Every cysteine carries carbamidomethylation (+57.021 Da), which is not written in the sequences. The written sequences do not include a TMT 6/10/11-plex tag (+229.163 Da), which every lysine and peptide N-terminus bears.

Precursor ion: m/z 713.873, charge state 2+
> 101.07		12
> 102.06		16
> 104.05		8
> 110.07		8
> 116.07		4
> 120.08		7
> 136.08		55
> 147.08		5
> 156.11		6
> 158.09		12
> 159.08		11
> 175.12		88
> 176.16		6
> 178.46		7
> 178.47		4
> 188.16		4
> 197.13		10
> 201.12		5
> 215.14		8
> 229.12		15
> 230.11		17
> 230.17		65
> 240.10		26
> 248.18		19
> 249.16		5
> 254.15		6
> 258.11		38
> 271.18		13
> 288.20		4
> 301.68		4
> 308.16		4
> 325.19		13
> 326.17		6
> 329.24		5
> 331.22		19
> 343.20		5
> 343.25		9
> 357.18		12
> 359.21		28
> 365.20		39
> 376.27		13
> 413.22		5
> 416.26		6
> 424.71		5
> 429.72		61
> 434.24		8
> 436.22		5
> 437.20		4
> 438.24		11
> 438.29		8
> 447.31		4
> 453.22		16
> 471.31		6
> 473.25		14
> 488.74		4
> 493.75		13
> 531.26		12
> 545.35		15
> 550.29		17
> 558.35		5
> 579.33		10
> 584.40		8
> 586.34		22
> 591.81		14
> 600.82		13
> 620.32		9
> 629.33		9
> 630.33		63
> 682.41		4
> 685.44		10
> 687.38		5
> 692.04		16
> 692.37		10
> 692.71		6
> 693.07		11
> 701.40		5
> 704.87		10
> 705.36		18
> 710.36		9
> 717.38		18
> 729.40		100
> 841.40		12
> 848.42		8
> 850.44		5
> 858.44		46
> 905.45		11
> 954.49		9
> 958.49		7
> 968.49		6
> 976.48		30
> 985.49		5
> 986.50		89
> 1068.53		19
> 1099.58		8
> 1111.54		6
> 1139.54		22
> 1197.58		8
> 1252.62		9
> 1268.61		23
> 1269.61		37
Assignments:
  175.12 y(1) +R
  288.20 y(2) +L
  579.33 y(5) +GAY
  710.36 y(6) +M
  841.40 y(7) +M
  954.49 y(8) +L
  1068.53 y(9) +N
  359.21 b(1) +E
  473.25 b(2) +N
  586.34 b(3) +L
  717.38 b(4) +M
  848.42 b(5) +M
  905.45 b(6) +G
  976.48 b(7) +A
  1139.54 b(8) +Y
  1252.62 b(9) +L
  158.09 y(1)-NH3
  271.18 y(2)-NH3
  434.24 y(3)-NH3
  331.22 a(1)
  558.35 a(3)
  1111.54 a(8)
  704.87 parent-H2O++
  705.36 parent-NH3++
  102.06 Imm-E
  104.05 Imm-M
  136.08 Imm-Y
  230.17 cleaved tag
Hits:
  ENLMMGAYLR, confident, 99%
Modifications: only the fixed ones
Formula: C59[13C]4H104N15[15N]O17S2
Monoisotopic mass: 1425.7311 Da
Share of listed intensity explained: 34%
Bond coverage: 9 of 9
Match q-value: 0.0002
Taxon: Oceanidesulfovibrio marinus
Observed mass: 1425.731 Da

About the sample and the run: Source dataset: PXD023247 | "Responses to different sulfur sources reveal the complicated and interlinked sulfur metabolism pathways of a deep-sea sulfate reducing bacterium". The sample under study is from Oceanidesulfovibrio marinus. Conditions of this sample: run type: fraction series; strain: CS1; material: cells. The digestion used trypsin. The measurements used Q Exactive Plus as the mass spectrometer and HCD for fragmentation.